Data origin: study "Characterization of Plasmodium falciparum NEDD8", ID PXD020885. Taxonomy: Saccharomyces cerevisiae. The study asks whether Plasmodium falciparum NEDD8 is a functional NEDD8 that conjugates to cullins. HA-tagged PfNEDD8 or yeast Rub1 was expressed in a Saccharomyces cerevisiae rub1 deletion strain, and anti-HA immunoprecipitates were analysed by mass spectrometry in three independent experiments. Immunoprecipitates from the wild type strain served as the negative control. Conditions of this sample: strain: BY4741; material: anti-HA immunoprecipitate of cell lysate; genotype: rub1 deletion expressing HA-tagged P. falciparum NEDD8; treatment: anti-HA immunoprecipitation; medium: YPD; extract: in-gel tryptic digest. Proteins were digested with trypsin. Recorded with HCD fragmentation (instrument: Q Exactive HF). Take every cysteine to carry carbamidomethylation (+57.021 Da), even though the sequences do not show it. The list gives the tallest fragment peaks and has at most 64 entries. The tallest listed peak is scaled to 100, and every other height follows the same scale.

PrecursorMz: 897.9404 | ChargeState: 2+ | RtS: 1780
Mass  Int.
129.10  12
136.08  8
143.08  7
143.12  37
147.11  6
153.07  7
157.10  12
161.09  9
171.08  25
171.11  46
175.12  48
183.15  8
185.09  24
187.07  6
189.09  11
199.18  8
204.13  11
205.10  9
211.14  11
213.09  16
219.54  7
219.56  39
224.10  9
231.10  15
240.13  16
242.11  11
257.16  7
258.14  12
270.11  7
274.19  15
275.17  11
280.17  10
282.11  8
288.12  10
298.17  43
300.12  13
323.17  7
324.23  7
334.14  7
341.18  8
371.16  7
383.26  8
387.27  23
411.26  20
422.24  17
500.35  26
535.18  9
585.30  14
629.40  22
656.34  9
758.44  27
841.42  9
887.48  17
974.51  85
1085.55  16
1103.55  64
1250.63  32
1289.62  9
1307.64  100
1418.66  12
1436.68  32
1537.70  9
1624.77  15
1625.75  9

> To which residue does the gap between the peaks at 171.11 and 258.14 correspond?
A gap of 87.03 fits serine (S), residue mass 87.03.

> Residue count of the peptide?
16 residues long.

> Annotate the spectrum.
[(175.12, "y1 +R"), (274.19, "y2 +V"), (387.27, "y3 +L"), (500.35, "y4 +I"), (629.40, "y5 +E"), (758.44, "y6 +E"), (887.48, "y7 +E"), (974.51, "y8 +S"), (1103.55, "y9 +E"), (1250.63, "y10 +F"), (1307.64, "y11 +G"), (1436.68, "y12 +E"), (1624.77, "y14 +ST"), (171.11, "b2 +VA"), (258.14, "b3 +S"), (257.16, "y2-NH3"), (1085.55, "y9-H2O"), (1289.62, "y11-H2O"), (240.13, "b3-H2O"), (341.18, "b4-H2O"), (143.12, "a2"), (161.09, "int ST-CO"), (171.08, "int ST-H2O"), (187.07, "int EG"), (189.09, "int ST"), (205.10, "int GF"), (231.10, "int TE"), (270.11, "int TEG-H2O"), (288.12, "int TEG"), (334.14, "int EGF")]

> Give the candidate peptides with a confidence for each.
VASTEGFESEEEILVR (very high, 99%)

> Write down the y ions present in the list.
y1, y2, y3, y4, y5, y6, y7, y8, y9, y10, y11, y12 and y14.